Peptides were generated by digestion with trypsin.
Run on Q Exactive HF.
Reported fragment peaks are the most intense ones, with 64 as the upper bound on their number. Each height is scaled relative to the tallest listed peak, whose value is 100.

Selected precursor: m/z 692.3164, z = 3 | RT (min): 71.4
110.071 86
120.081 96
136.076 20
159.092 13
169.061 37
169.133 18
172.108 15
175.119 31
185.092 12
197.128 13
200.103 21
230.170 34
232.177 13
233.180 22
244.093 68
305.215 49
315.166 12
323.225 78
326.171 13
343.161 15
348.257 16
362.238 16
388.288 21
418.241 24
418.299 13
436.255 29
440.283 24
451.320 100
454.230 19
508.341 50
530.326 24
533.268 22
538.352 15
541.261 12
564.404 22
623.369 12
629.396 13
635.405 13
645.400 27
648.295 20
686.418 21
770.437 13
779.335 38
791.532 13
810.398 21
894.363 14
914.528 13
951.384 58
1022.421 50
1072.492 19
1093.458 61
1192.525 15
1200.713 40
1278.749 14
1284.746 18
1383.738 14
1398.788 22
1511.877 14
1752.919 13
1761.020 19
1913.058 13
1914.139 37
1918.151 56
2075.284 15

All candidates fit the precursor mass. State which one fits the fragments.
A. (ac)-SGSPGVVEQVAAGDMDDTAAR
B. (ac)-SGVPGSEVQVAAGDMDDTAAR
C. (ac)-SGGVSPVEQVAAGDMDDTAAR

C, that is, (ac)-SGGVSPVEQVAAGDMDDTAAR. b and y ions that find a matching peak: 10 for A, 10 for B and 12 for C.

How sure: 99%
Ion assignments:
169.061 b2-H2O
175.119 y1
200.103 int(AAG)
244.093 b3
315.166 a4
326.171 int(PVE)
343.161 b4
418.241 y4
454.230 int(PVEQ)
533.268 y5
648.295 y6
779.335 y7
894.363 y8
951.384 y9
1022.421 y10
1093.458 y11
1192.525 y12